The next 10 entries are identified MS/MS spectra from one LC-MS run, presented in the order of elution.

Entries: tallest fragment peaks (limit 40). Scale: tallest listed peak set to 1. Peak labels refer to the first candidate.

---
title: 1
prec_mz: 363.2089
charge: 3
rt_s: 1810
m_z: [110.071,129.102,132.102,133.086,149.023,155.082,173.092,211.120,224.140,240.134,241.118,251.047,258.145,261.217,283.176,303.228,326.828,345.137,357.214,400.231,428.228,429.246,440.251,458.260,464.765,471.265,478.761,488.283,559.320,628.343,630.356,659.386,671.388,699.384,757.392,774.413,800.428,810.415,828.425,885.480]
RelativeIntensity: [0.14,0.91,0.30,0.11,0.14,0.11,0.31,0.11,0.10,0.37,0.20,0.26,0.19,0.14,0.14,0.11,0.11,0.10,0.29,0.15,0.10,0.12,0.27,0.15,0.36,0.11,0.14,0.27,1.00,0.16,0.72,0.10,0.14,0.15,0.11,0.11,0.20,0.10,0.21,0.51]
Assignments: 132.10 (y1), 155.08 (TA-H2O internal), 173.09 (TA internal), 240.13 (b2-H2O), 241.12 (b2-NH3), 258.15 (b2), 357.21 (b3), 400.23 (TAAR internal), 428.23 (AARE internal), 440.25 (b4-H2O), 458.26 (b4), 478.76 (b9++), 488.28 (y4), 559.32 (y5), 630.36 (y6), 885.48 (b8)
Leading candidate: KEVTAAREAL
Reliability: very high

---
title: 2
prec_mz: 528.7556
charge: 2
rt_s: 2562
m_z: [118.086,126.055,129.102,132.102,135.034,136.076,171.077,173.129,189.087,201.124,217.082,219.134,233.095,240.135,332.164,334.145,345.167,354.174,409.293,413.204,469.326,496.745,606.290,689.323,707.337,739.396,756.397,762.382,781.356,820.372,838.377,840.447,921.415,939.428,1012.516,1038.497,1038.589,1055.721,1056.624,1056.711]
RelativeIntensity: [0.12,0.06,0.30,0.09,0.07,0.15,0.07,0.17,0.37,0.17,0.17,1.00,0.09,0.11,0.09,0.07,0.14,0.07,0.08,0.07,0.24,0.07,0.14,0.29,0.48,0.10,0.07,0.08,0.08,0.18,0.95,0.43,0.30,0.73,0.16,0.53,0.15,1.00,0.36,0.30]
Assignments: 118.09 (y1), 136.08 (imm Y), 201.12 (y2-H2O), 219.13 (y2), 233.10 (TM internal), 240.14 (b2-H2O), 332.16 (y3-H2O), 334.15 (TMT internal), 345.17 (b6-H2O++), 354.17 (b6++), 606.29 (b5), 689.32 (b6-H2O), 707.34 (b6), 781.36 (y7-H2O), 820.37 (b7-H2O), 838.38 (b7), 921.42 (b8-H2O), 939.43 (b8)
Leading candidate: KEYGQTMTV
Reliability: very high

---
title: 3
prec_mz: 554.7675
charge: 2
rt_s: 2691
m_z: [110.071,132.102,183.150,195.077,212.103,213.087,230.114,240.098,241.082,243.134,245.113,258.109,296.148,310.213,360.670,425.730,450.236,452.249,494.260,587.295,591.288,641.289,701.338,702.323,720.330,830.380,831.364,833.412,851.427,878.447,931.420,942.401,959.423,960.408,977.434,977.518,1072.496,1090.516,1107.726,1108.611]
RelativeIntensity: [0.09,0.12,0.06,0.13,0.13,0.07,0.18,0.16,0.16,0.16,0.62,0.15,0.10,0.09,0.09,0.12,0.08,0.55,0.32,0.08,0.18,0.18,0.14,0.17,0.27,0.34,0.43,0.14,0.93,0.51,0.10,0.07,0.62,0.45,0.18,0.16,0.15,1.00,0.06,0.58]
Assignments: 110.07 (imm H), 132.10 (y1), 230.11 (a2), 240.10 (b2-H2O), 241.08 (b2-NH3), 243.13 (y2-H2O), 258.11 (b2), 450.24 (b4-H2O), 587.30 (b5-H2O), 591.29 (PLHNE internal), 641.29 (y5), 701.34 (b6-H2O), 702.32 (b6-NH3), 720.33 (PLHNEE internal), 830.38 (b7-H2O), 831.36 (b7-NH3), 833.41 (y7-H2O), 851.43 (y7), 959.42 (b8-H2O), 960.41 (b8-NH3), 977.43 (b8)
Leading candidate: QEPLHNEEL
Reliability: high

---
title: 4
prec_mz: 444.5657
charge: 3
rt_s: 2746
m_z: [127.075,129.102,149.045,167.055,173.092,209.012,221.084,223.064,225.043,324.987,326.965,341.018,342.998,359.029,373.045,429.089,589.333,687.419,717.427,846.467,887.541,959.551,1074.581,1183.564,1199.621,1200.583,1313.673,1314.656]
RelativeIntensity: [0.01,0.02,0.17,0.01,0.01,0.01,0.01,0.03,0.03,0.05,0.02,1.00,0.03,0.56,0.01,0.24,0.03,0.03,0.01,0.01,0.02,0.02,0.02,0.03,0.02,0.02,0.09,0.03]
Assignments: 589.33 (y5), 717.43 (y6), 846.47 (y7), 959.55 (y8), 1074.58 (y9), 1183.56 (b10-NH3), 1200.58 (b10)
Leading candidate: QEDLEKTRAEL
Reliability: high

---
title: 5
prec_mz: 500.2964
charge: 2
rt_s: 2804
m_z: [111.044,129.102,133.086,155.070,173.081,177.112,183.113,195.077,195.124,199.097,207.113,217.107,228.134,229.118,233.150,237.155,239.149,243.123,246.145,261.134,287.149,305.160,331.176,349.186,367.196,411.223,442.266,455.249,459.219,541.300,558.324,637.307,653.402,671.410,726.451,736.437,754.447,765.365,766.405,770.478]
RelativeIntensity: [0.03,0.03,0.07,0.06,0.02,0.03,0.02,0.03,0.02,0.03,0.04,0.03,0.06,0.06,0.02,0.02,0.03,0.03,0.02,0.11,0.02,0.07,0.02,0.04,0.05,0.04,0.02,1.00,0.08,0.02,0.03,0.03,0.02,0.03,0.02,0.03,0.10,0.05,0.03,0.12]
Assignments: 228.13 (y2-H2O), 229.12 (y2-NH3), 246.15 (y2), 442.27 (y4), 541.30 (b5-NH3), 558.32 (b5), 653.40 (y6-H2O), 671.41 (y6), 726.45 (a7), 736.44 (b7-H2O), 754.45 (b7), 770.48 (y7)
Leading candidate: TQVKTPVQV
Reliability: very high

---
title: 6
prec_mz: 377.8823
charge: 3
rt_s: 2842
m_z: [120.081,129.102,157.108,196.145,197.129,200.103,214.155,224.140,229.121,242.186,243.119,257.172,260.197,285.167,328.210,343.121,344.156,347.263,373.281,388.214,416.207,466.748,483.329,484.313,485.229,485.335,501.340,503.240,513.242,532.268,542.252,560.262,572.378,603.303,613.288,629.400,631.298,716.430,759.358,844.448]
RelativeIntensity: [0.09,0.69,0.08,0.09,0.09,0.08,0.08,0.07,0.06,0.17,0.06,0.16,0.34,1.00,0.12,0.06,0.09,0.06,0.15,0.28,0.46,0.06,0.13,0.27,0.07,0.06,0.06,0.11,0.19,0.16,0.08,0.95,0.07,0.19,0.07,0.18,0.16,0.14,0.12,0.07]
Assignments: 200.10 (AQ internal), 242.19 (y2-H2O), 243.12 (b4-H2O++), 257.17 (a2), 260.20 (y2), 285.17 (b2), 344.16 (SGAQ internal), 373.28 (y3), 388.21 (a3), 416.21 (b3), 483.33 (y4-H2O), 484.31 (y4-NH3), 485.23 (b4-H2O), 501.34 (y4), 503.24 (b4), 532.27 (a5), 542.25 (b5-H2O), 560.26 (b5), 572.38 (y5), 603.30 (a6), 613.29 (b6-H2O), 629.40 (y6), 631.30 (b6), 716.43 (y7), 759.36 (b7)
Leading candidate: RQMSGAQIKI
Reliability: very high

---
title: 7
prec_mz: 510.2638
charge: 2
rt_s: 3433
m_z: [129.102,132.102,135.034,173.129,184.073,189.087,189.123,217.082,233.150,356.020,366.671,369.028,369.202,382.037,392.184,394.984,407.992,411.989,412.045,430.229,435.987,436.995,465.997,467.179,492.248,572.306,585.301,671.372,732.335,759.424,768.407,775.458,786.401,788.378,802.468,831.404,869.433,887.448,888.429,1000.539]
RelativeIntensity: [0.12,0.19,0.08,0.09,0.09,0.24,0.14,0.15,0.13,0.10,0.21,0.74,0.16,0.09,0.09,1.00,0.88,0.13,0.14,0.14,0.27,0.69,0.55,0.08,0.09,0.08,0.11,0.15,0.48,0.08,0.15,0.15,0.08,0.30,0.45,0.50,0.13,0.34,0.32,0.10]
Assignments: 132.10 (y1), 189.12 (y2), 366.67 (b6++), 585.30 (b5), 732.34 (b6), 831.40 (b7), 888.43 (b8)
Leading candidate: REIGEM(ox)VGL
Reliability: very high

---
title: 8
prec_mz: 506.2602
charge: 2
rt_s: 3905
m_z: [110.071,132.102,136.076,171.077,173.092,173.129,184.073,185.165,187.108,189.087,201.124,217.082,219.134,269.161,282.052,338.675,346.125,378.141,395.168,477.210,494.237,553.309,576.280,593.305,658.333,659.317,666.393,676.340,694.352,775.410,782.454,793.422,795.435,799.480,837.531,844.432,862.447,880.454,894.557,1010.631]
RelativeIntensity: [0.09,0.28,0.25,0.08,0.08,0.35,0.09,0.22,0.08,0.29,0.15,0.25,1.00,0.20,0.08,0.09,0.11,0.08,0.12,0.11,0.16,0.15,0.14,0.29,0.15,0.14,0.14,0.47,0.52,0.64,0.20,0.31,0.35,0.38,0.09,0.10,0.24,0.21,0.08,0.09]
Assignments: 110.07 (imm H), 132.10 (y1), 189.09 (a2), 217.08 (b2), 269.16 (y2), 346.13 (b3), 553.31 (y5), 666.39 (y6), 795.44 (y7)
Leading candidate: SEEINVAHL
Reliability: very high
Probable co-eluting peptide: QEHVVTVSL (2+), giving 219.13 (y2), 395.17 (b3), 494.24 (b4), 593.31 (b5), 694.35 (b6), 793.42 (b7), 880.45 (b8)

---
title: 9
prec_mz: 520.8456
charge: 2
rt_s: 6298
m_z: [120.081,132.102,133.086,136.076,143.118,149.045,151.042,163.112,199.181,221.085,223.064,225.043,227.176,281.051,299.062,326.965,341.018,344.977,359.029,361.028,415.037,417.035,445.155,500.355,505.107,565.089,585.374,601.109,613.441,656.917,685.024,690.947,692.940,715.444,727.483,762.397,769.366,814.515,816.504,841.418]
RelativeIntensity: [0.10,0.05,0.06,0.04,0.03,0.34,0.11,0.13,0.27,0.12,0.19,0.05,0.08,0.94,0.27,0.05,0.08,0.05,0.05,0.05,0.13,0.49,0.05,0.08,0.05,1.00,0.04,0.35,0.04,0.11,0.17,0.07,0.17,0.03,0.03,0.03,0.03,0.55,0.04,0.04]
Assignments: 199.18 (a2), 227.18 (b2), 500.36 (y4), 613.44 (y5), 727.48 (y6), 814.52 (y7)
Leading candidate: LISNILLRV
Reliability: very high

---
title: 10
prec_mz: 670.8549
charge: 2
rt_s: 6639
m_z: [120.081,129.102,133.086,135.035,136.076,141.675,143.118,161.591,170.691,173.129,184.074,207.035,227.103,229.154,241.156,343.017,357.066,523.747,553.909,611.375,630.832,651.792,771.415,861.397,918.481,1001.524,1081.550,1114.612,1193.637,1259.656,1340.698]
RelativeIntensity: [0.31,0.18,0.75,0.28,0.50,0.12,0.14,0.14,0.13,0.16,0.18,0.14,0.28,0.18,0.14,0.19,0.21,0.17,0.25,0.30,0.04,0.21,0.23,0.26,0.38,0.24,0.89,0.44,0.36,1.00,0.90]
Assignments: 120.08 (imm F), 136.08 (imm Y), 227.10 (b2), 771.42 (b6), 918.48 (b7), 1001.52 (y7), 1081.55 (b8), 1114.61 (y8), 1340.70 (precursor)
Leading candidate: PELFRQFYQL
Reliability: very high

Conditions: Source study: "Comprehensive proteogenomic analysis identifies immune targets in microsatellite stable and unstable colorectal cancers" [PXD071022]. The sample material stems from Homo sapiens. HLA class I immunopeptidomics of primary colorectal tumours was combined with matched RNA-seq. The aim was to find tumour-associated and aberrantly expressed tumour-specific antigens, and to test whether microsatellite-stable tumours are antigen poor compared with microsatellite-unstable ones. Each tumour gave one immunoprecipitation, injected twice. Sample conditions: material: primary tumor tissue (colon); clinical group: colorectal adenocarcinoma; extract: HLA class I peptides (W6/32 immunoprecipitation). The samples were not digested with a protease. Note that the instrument was Orbitrap Ascend.